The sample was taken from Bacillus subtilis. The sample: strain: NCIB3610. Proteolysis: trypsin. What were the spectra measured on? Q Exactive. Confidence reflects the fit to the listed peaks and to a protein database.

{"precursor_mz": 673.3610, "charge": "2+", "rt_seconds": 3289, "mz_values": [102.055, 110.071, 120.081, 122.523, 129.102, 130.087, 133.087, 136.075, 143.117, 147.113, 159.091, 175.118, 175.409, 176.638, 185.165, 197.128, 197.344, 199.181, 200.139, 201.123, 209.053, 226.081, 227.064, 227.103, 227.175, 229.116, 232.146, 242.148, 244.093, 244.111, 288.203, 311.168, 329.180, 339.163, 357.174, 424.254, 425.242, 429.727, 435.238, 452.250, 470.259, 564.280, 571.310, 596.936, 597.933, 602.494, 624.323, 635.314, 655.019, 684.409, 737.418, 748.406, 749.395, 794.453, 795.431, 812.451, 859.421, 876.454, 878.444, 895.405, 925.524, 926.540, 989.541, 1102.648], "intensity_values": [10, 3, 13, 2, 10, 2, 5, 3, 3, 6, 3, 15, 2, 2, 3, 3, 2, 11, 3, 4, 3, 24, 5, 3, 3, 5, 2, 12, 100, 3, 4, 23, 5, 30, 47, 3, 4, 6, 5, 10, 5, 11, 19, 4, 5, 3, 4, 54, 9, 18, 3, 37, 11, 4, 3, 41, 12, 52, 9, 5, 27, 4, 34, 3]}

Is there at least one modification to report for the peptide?
Yes, it carries oxidation on M9.

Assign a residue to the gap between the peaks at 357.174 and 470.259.
A residue mass of 113.084, that of leucine or isoleucine (L/I), matches the observed gap of 113.085.

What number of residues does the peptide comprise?
11 residues in total.

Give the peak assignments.
| m/z | ion |
|---|---|
| 102.06 | a1 |
| 175.12 | y1 |
| 199.18 | II-CO internal |
| 226.08 | b2-H2O |
| 227.06 | b2-NH3 |
| 227.18 | II internal |
| 242.15 | IQ internal |
| 244.09 | b2 |
| 288.20 | y2 |
| 329.18 | a3 |
| 339.16 | b3-H2O |
| 357.17 | b3 |
| 429.73 | y7-H2O^2 |
| 435.24 | y3 |
| 452.25 | b4-H2O |
| 470.26 | b4 |
| 564.28 | y4 |
| 635.31 | y5 |
| 748.41 | y6 |
| 859.42 | y7-NH3 |
| 876.45 | y7 |
| 989.54 | y8 |
| 1102.65 | y9 |

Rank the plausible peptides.
ENIIQIAEM[Oxidation]IR
Estimated confidence: 99%

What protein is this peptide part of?
Putative formate dehydrogenase YrhE (yrhE, Q795Y4), residues 533 to 543.

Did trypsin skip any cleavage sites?
No.

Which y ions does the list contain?
y1, y2, y3, y4, y5, y6, y7, y8 and y9.